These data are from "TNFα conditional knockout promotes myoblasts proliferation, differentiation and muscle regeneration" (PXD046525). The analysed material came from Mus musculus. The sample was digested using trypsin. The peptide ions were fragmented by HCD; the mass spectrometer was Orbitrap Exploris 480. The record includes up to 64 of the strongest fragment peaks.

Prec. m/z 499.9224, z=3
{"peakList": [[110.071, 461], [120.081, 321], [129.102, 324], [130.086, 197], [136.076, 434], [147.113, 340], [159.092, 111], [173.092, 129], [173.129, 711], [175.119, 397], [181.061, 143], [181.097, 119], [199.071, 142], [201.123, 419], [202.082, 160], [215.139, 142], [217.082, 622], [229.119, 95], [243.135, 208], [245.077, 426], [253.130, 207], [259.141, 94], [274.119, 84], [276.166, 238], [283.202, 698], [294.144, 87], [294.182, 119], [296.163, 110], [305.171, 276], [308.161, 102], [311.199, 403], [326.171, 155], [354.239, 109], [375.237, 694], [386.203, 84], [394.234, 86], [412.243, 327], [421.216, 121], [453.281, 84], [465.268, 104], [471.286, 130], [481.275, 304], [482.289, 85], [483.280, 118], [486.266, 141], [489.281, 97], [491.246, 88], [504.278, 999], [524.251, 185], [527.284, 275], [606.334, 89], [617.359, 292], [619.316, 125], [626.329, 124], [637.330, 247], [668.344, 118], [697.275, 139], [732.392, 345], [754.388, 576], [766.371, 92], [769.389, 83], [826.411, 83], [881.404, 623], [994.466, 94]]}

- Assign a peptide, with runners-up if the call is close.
  LAHDSLEDLEVTR, near certain, 99%

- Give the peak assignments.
  y4 504.278; y3 375.237; b8 881.404; imm(H) 110.071; y1 175.119; y6 732.392; y5 617.359; b6 637.330; y2 276.166; b5 524.251; y4-H2O 486.266; b6-H2O 619.316; y2-NH3 259.141; b7 766.371

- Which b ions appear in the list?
  b5, b6, b7 and b8.

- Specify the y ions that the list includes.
  y1, y2, y3, y4, y5 and y6.

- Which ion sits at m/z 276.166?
  The m/z 276.166 peak is y2, meaning the last 2 residues (TR), charge 1+.

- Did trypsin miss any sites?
  None were missed.